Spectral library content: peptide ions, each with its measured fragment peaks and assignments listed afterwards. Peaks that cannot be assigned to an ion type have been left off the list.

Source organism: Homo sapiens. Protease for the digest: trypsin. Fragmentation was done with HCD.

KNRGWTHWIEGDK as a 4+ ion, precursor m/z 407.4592
102.055=11% = imm E
110.072=59% = imm H
129.102=54% = y1-18
130.086=26% = y1-17
147.113=32% = y1
159.091=100% = imm W
215.139=30% = internal IE-28
226.119=6% = b2-17
243.133=39% = internal IE
262.140=5% = y2
296.150=13% = internal HW-28
319.161=20% = y3
324.146=14% = internal HW
365.674=5% = y6-17^2
403.201=13% = precursor-17^4
403.453=10% = precursor-17^4 13C
430.191=19% = y4-18
431.724=4% = b7-18^2
432.218=23% = b7-17^2
440.730=31% = b7^2
448.203=23% = y4
494.242=4% = b12^3
500.244=16% = y12^3
525.254=12% = b8-17^2
533.771=12% = b8^2
561.287=20% = y5
726.367=5% = b6-17
747.365=10% = y6
863.430=6% = b7-17
P(correct): 99%

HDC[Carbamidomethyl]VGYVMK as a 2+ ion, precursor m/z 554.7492
104.053=32% = imm M
110.071=100% = imm H
129.102=73% = y1-18
130.086=36% = y1-17
136.076=32% = imm Y
147.113=56% = y1
225.097=7% = a2
253.093=32% = b2
278.153=37% = y2
320.160=6% = internal VGY
377.220=9% = y3
512.188=8% = b4
545.747=7% = precursor-18^2
569.212=21% = b5
597.307=10% = y5
732.274=53% = b6
803.350=12% = a7
831.342=38% = b7
856.401=17% = y7
962.382=7% = b8
971.430=25% = y8
P(correct): 99%

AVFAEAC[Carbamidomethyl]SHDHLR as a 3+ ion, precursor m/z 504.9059
102.055=13% = imm E
110.072=57% = imm H
120.081=75% = imm F
143.118=67% = a2
158.092=15% = y1-17
171.113=36% = b2
175.119=100% = y1
288.203=14% = y2
425.261=17% = y3
462.710=12% = y7^2
498.227=21% = y8^2
540.290=11% = y4
553.744=14% = y9-18^2
562.749=24% = y9^2
598.269=32% = y10^2
671.801=39% = y11^2
764.376=13% = y6
924.409=12% = y7
995.447=12% = y8
P(correct): 99%

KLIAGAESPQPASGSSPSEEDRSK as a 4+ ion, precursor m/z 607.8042
101.071=6% = imm Q
102.055=6% = imm E
129.102=25% = y1-18
147.113=9% = y1
169.097=15% = y4^3
185.092=5% = internal SP
226.118=30% = internal PQ
256.128=6% = internal PAS
313.150=7% = internal SPQ
323.171=5% = internal PQP
355.269=7% = b3
390.243=5% = y3
474.226=12% = y8^2
478.554=22% = y14^3
505.269=7% = y4
517.741=5% = y9^2
554.362=7% = b6
589.764=5% = y11^2
633.285=29% = y12^2
634.309=7% = y5
668.807=15% = y13^2
683.410=16% = b7
708.325=12% = y14-18^2
717.327=100% = y14^2
742.442=6% = a8
752.429=15% = b8-18
770.440=46% = b8
772.842=9% = y15-17^2
850.383=5% = y7
947.441=26% = y8
995.558=13% = b10
1034.464=10% = y9
1265.545=10% = y12
P(correct): 99%

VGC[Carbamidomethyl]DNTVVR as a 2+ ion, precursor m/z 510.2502
129.102=46% = a2
133.043=29% = imm C(cam)
157.097=15% = b2
173.128=15% = internal TV-28
175.119=40% = y1
201.123=9% = internal TV
218.059=10% = internal GC[Carbamidomethyl]
257.161=5% = y2-17
274.187=14% = y2
276.064=5% = internal C[Carbamidomethyl]D
317.127=8% = b3
373.255=19% = y3
423.200=7% = y7-18^2
423.693=6% = y7-17^2
432.204=9% = y7^2
474.303=17% = y4
588.346=36% = y5
686.346=5% = y6-17
703.372=59% = y6
863.402=35% = y7
903.395=5% = y8-17
920.423=100% = y8
P(correct): 99%